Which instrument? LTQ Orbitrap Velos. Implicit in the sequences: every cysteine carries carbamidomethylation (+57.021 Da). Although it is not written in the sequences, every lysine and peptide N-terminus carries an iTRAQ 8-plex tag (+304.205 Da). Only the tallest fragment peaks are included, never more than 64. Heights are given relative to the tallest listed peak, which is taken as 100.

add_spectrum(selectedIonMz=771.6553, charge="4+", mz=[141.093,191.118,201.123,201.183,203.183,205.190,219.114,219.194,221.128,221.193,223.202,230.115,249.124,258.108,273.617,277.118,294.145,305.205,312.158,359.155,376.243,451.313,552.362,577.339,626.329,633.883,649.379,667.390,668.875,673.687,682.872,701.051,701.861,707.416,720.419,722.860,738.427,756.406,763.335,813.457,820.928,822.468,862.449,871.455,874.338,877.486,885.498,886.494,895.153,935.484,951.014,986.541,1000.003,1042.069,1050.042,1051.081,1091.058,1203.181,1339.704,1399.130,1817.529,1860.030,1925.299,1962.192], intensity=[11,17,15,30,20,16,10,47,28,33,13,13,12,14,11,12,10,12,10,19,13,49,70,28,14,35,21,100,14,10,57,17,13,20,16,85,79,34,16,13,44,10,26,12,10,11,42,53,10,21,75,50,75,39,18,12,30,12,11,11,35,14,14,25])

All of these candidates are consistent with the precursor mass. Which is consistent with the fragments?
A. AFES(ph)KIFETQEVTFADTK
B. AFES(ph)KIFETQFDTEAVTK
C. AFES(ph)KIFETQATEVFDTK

Chosen: A (AFES(ph)KIFETQEVTFADTK). How many b and y ions does each candidate match? 14 for A, 9 for B and 10 for C.

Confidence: high
Labelled peaks: y3 667.390, y4 738.427, b11(2+) 1000.003, b11-98(2+) 951.014, y2 552.362, b6(2+) 682.872, b10-98(2+) 886.494, y6 986.541, y1 451.313, b8(2+) 820.928, y5 885.498, b6-98(2+) 633.883, b7(2+) 756.406, b13-18(2+) 1091.058, b5-98(2+) 577.339, internal-TF-28 221.128, b9-18(2+) 862.449, y3-18 649.379, b10(2+) 935.484, b7-98(2+) 707.416, internal-ETQ 359.155, internal-FA-28 191.118, y4-18 720.419, internal-VT 201.123, internal-QE 258.108, b5(2+) 626.329, b1 376.243, internal-TQ 230.115, b13-98(2+) 1051.081, b9(2+) 871.455, internal-FE 277.118, internal-TF 249.124, b9-98(2+) 822.468, internal-FA 219.114